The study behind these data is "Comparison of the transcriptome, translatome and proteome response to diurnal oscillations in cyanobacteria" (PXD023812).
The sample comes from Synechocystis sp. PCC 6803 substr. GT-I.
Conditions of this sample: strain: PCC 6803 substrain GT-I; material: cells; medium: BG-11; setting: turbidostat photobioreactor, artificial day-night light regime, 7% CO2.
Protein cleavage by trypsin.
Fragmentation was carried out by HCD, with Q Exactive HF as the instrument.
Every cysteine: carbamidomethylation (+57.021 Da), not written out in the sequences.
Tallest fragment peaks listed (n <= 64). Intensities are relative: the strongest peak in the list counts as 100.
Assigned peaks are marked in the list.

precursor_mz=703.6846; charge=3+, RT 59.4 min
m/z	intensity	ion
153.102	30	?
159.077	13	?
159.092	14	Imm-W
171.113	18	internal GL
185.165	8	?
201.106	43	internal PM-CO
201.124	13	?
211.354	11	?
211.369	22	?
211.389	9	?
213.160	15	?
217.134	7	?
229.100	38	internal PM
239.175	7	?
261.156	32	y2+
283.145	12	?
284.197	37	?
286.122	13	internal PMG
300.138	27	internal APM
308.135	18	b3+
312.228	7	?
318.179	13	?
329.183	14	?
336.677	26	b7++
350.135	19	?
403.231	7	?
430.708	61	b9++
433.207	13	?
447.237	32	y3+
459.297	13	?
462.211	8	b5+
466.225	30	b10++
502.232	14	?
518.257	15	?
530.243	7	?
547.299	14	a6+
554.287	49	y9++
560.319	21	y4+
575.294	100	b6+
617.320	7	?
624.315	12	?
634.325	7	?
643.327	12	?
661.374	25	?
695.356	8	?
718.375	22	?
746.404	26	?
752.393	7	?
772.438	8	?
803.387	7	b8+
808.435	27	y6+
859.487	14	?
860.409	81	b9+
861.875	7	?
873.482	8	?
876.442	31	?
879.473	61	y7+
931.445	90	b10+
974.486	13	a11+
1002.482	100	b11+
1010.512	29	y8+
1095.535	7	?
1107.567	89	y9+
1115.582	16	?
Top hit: [Delta:H(2)C(2)]-SGHPGLPMGAAPMAFTLWNK
Confidence: 0.75
Could also be: none close